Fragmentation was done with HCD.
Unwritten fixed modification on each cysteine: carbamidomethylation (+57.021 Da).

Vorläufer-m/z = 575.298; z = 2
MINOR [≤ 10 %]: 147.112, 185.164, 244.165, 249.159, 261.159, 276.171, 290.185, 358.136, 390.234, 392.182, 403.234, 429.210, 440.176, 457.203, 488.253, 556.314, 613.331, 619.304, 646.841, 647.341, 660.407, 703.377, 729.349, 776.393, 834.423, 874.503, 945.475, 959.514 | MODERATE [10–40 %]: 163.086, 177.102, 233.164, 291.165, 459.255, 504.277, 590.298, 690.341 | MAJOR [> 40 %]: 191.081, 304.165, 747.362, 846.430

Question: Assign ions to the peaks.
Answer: 147.11 y1, 291.17 y3, 390.23 y4, 504.28 y5, 619.30 y6, 690.34 y7, 747.36 y8, 846.43 y9, 959.51 y10, 191.08 b1, 304.17 b2, 403.23 b3, 729.35 y8-H2O, 163.09 a1, 276.17 a2, 358.14 int. GADN

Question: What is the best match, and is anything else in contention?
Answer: [+43.0058]-FIVGADNVGSK [99%]

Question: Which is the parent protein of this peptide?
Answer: Putative ribosomal protein uL10-like (RPLP0P6, Q8NHW5), residues 28 to 38; it is shared, with other genes numbering 1.

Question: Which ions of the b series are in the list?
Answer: b1, b2 and b3.

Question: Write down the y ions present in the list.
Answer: y1, y3, y4, y5, y6, y7, y8, y9 and y10.